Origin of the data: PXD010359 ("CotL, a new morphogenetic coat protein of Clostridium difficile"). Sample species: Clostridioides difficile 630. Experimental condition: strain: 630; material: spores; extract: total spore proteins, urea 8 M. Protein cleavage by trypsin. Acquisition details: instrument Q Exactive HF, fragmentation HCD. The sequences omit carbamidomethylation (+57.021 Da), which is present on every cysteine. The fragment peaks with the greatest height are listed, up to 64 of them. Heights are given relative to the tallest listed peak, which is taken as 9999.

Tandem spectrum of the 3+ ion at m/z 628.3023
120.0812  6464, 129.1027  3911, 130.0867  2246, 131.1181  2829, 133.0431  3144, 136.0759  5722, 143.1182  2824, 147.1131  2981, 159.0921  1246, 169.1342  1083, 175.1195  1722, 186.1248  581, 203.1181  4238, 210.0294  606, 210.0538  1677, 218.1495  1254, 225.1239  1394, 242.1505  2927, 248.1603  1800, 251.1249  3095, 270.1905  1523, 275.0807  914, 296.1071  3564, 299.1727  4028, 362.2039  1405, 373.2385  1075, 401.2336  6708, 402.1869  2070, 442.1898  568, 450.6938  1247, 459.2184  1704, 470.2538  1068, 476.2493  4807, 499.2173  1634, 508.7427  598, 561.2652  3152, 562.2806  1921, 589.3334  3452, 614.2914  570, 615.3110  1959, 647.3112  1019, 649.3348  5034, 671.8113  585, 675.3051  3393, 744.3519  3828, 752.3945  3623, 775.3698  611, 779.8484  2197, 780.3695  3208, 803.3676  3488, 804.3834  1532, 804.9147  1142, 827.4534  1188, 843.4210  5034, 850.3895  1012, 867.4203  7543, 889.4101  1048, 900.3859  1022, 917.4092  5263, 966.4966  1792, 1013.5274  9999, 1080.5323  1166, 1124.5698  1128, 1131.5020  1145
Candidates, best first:
  RLMCNQNVDYINNTK (99%)
Modified residues: only the fixed ones; Elemental formula: C77H127N25O26S2; Precursor mass error: +1.3 ppm; Matched intensity: 50%; Backbone bonds with an ion: 13 of 14; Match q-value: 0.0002; From protein: Peptidase, M1 family (CD630_36520, Q181Q6); Protein's organism: Clostridioides difficile; Measured neutral mass: 1881.885 Da; Order not shown by the fragments: R1-L2
Ions assigned:
  867.4203 y7
  401.2336 b3
  136.0759 immonium Y
  917.4092 b7
  476.2493 y4
  129.1027 y1-H2O
  752.3945 y6
  803.3676 b6
  589.3334 y5
  675.3051 b5
  561.2652 b4
  133.0431 immonium C(cam)
  147.1131 y1
  130.0867 y1-NH3
  402.1869 b6²⁺
  248.1603 y2
  966.4966 y8
  459.2184 y4-NH3
  270.1905 b2
  362.2039 y3
  450.6938 b7-NH3²⁺
  1080.5323 y9
  1131.5020 b9
  373.2385 a3
  889.4101 a7
  900.3859 b7-NH3
  647.3112 a5
  850.3895 y7-NH3
  275.0807 internal CN
  775.3698 a6
  508.7427 b8²⁺